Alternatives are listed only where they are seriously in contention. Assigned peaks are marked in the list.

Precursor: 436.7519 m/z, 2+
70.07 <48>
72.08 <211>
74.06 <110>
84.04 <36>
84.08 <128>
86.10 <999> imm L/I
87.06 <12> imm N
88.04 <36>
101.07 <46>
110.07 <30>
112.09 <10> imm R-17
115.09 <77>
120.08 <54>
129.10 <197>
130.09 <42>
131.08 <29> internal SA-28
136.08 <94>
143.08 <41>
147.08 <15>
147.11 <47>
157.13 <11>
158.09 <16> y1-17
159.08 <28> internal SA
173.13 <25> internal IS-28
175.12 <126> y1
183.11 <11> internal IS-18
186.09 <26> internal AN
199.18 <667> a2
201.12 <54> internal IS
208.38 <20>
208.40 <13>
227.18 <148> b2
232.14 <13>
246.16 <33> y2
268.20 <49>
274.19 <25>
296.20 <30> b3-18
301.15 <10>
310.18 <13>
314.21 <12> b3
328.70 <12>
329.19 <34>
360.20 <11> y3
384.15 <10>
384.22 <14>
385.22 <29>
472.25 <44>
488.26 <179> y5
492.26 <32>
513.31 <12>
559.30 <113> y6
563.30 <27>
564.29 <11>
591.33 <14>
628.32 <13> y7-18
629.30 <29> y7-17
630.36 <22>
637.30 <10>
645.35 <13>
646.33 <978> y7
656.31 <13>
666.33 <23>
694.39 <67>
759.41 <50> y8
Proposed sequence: LISAGANAR (99%)
Molecular formula: C36H65N13O12 | Error: +1.9 ppm | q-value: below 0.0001 | Precursor neutral mass: 871.489 Da | Residues whose order the peaks leave open: G5-A6

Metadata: The sample was obtained from Burkholderia sp. H5.7(2011). Conditions of this sample: strain: SRS-46; genome: SAMN08567954; material: cells; treatment: untreated (no uranium); dose: 0 µM uranium; time: 1 day; medium: 4 M medium with 0.04% yeast extract. Cleaved with trypsin. The instrument was Q Exactive.